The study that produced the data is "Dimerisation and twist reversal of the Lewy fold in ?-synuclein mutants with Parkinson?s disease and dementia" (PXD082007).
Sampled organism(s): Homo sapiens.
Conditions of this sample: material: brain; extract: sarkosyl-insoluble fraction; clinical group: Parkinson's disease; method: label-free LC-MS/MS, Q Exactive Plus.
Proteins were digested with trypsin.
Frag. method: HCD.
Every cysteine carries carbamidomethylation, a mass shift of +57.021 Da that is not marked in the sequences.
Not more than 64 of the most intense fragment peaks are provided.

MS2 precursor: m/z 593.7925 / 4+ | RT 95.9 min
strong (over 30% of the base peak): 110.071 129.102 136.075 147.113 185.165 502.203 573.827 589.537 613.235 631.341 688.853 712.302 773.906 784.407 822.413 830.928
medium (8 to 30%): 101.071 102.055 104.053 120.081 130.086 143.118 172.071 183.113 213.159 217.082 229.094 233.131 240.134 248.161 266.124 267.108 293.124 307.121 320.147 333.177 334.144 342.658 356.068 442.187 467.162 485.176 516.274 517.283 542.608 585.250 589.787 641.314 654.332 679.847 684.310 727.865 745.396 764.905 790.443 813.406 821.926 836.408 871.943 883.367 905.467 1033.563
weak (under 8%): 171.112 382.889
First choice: HEW[Dioxidation]QVNGLDDIKDRSTLGEK (90%)
Mods: dioxidation on W3 | Error: +0.2 ppm | Share of listed intensity explained: 70% | Cleavages seen: 14 of 19 | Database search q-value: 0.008 | Source protein: Cofilin-2 (CFL2, Q9Y281) | Residues: 133-152 | Residues whose order the peaks leave open: H1-E2, R14-L17, G18-E19
Assignments: imm(Q) at 101.07 | imm(E) at 102.06 | imm(H) at 110.07 | y1-H2O at 129.10 | y1-NH3 at 130.09 | GL-CO internal at 143.12 | y1 at 147.11 | GL internal at 171.11 | NG internal at 172.07 | b2 at 267.11 | b4^2 at 307.12 | y3 at 333.18 | y10^3 at 382.89 | b7^2 at 442.19 | b3-H2O at 467.16 | b3 at 485.18 | y14^3 at 516.27 | y9^2 at 517.28 | y10^2 at 573.83 | precursor-NH3^4 at 589.54 | precursor-NH3^4 M+1 at 589.79 | b4 at 613.24 | y11^2 at 631.34 | y12-H2O^2 at 679.85 | a5 at 684.31 | y12^2 at 688.85 | b5 at 712.30 | y13^2 at 745.40 | y14-H2O^2 at 764.91 | y14^2 at 773.91 | y7 at 790.44 | y15-H2O^2 at 821.93 | y15-NH3^2 at 822.41 | y15^2 at 830.93 | y16-NH3^2 at 871.94 | b7 at 883.37 | y8 at 905.47 | y9 at 1033.56